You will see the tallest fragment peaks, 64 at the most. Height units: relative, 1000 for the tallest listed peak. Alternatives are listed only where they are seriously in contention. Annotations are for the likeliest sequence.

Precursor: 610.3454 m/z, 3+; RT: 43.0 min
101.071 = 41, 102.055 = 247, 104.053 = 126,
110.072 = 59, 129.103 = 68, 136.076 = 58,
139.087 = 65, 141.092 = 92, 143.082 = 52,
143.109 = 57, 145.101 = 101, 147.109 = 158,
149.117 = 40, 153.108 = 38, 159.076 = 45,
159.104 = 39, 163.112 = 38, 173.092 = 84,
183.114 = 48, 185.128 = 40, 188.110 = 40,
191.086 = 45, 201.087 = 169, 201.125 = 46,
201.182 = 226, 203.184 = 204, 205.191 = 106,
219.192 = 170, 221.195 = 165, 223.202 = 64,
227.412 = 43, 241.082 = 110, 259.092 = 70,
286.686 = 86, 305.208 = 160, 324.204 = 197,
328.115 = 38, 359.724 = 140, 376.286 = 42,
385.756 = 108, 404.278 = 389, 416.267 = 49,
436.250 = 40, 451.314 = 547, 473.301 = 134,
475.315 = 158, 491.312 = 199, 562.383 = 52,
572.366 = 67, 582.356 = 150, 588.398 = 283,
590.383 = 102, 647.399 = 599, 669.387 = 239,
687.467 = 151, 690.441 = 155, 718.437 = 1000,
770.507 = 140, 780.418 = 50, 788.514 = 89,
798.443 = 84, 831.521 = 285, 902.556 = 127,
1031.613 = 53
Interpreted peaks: 451.314: y1 +K(+304.21), 582.356: y2 +M, 669.387: y3 +S, 404.278: b1 +(+304.21)-V, 491.312: b2 +S, 590.383: b3 +V, 647.399: b4 +G, 718.437: b5 +A, 831.521: b6 +L, 902.556: b7 +A, 780.418: y4-H2O, 473.301: b2-H2O, 572.366: b3-H2O, 376.286: a1, 562.383: a3, 690.441: a5, 173.092: internal AE-CO, 185.128: internal AL, 201.087: internal AE, 241.082: internal EE-H2O, 259.092: internal EE, 102.055: Imm-E, 104.053: Imm-M
Candidate: (+304.21)-VSVGALAEESMK(+304.21) [99%]
PTMs: an iTRAQ 8-plex tag on the N-terminus and an iTRAQ 8-plex tag on K12
Calculated mass: 1828.0226 Da
Cleavages seen: 10 of 11
Protein match: MAP7 domain containing 3 (A0A452DLH1)
Species: Capra hircus
Residues the ladder does not order: none

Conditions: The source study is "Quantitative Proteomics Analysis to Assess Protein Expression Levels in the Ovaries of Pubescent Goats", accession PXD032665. The specimen is from Capra hircus. The sample: strain: Anhui white goat; material: ovary; itraq mix: prepubertal and pubertal ovaries. Enzyme: trypsin. Instrument: Q Exactive HF.